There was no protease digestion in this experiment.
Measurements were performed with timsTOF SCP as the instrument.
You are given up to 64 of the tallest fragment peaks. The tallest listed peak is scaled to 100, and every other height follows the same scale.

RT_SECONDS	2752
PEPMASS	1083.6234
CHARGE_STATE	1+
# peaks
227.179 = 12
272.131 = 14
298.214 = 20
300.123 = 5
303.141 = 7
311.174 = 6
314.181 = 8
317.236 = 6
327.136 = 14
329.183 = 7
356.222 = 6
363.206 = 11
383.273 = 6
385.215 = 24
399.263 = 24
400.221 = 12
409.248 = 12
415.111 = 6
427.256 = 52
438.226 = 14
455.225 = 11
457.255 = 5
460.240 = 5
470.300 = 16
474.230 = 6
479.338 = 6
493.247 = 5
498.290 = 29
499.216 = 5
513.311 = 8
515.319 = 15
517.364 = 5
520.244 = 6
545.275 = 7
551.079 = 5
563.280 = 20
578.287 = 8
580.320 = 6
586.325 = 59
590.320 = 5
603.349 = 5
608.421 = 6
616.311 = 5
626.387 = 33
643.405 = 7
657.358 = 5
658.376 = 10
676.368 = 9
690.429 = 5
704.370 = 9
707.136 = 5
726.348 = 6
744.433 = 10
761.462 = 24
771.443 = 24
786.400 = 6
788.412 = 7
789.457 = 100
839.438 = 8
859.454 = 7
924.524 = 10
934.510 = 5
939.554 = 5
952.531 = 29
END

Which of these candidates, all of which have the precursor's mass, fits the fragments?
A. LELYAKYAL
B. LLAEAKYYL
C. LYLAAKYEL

The answer is LLAEAKYYL, option B. The counts of b and y ions that match are 3 for A, 10 for B and 1 for C.

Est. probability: 99%
What each peak is:
227.179	b2
298.214	b3
311.174	int EAK-H2O
327.136	int YY
329.183	int EAK
363.206	int AKY
385.215	int LAEA
399.263	a4
400.221	int AEAK
409.248	b4-H2O
427.256	b4
455.225	int KYY
470.300	a5
498.290	b5
586.325	y4
626.387	b6
657.358	y5
761.462	a7
771.443	b7-H2O
786.400	y6
789.457	b7
839.438	y7-H2O
924.524	a8
934.510	b8-H2O
952.531	b8